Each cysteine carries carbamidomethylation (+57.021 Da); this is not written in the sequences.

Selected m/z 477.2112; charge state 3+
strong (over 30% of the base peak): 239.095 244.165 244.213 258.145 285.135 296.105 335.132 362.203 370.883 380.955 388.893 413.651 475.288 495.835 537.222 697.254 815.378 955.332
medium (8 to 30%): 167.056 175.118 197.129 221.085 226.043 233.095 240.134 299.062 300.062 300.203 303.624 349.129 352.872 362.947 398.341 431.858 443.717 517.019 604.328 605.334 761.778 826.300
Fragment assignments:
y3 +SQK: 362.203
y4 +I: 475.288
y5 +E: 604.328
b2 +FH: 285.135
b4 +HD: 537.222
b5 +C: 697.254
b5++: 349.129
b6 +E: 826.300
b6++: 413.651
b7 +E: 955.332
y2-NH3: 258.145
Best match: FHHDCEEISQK
Estimated probability: 99%
Elemental formula: C60H88N18O21S
Calculated monoisotopic mass: 1428.6092 Da
Precursor mass error: +1.8 ppm
Source protein: acetyl-CoA carboxytransferase (EHI_082530, C4M6A4)
Location: 433-443
Measured neutral mass: 1428.612 Da
Order not shown by the fragments: F1-H2, H3-D4, S9-K11

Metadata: The origin of the sample is Entamoeba histolytica HM-1:IMSS. Sample conditions: strain: HM-1:IMSS; material: trophozoites; genotype: HA-EhRacM overexpression; treatment: DSP crosslinking; medium: BIS medium; extract: anti-HA co-immunoprecipitation eluate. Digestion: trypsin. Data were collected on Orbitrap Fusion Lumos.